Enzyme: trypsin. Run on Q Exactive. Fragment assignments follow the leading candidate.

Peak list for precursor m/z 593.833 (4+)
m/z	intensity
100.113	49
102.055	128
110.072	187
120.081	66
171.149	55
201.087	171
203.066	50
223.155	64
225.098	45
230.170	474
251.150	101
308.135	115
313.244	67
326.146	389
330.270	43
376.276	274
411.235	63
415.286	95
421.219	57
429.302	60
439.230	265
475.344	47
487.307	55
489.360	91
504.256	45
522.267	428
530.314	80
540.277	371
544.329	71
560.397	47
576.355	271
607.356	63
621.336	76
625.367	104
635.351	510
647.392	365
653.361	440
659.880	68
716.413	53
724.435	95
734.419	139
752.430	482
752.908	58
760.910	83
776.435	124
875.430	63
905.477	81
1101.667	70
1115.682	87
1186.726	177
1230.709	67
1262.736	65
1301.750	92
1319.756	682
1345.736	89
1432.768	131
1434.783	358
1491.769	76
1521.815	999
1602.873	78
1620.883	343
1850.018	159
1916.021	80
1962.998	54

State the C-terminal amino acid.
Alanine, symbol A.

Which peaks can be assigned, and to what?
ion	m/z
y3 +K(tmt)EA	576.355
y4 +A	647.392
y5 +E	776.435
y6 +E	905.477
y7 +K(tmt)	1262.736
y8 +G	1319.756
y9 +D	1434.783
y10 +S	1521.815
y11 +V	1620.883
b3 +TSH	326.146
b4 +I	439.230
b5 +T	540.277
b6 +I	653.361
b7 +V	752.430
b12^2	734.419
y2-H2O	201.087
y8-H2O	1301.750
y11-H2O	1602.873
b3-H2O	308.135
b4-H2O	421.219
b5-H2O	522.267
b6-H2O	635.351
a4	411.235
a6	625.367
a7	724.435
int. SD	203.066
int. HI-CO	223.155
int. SH	225.098
int. HI	251.150
int. GK(tmt)	415.286
int. AK(tmt)	429.302
int. K(tmt)E	487.307
int. DGK(tmt)	530.314
int. GK(tmt)E	544.329
immonium E	102.055
immonium H	110.072
tag ion	230.170

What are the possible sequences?
* TSHITIVVSDGK(tmt)EEAK(tmt)EA	high

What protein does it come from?
Large ribosomal subunit protein uL22 (rplV, Q99S26), residues 100 to 117.

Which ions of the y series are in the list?
y3, y4, y5, y6, y7, y8, y9, y10 and y11.